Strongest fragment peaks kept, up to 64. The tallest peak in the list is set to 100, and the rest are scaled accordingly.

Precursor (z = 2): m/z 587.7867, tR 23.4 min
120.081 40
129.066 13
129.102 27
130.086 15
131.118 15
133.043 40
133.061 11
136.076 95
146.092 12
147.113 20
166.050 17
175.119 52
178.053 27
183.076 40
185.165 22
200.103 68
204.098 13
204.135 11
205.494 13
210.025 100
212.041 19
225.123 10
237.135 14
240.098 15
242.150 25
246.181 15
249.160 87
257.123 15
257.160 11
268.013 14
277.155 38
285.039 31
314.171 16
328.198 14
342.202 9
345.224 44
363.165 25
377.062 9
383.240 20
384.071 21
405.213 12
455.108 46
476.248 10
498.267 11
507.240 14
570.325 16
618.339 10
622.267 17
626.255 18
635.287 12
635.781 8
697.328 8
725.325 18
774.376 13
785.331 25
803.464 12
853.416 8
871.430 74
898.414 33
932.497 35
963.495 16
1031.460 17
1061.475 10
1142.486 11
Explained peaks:
129.102  y1-18
130.086  y1-17
136.076  immonium Y
147.113  y1
204.135  y2
249.160  a2
277.155  b2
507.240  y5
622.267  y6
785.331  y7
898.414  y8
1061.475  y9
Suggested sequence: IYLYDTSN[+0.9840]GK
Estimated confidence: 70%
Precursor neutral mass: 1173.559 Da

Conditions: Biological source: Homo sapiens. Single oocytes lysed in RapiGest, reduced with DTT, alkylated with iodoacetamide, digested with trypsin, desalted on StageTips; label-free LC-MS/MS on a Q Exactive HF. Digestion enzyme: trypsin. Acquired on Q Exactive HF with HCD.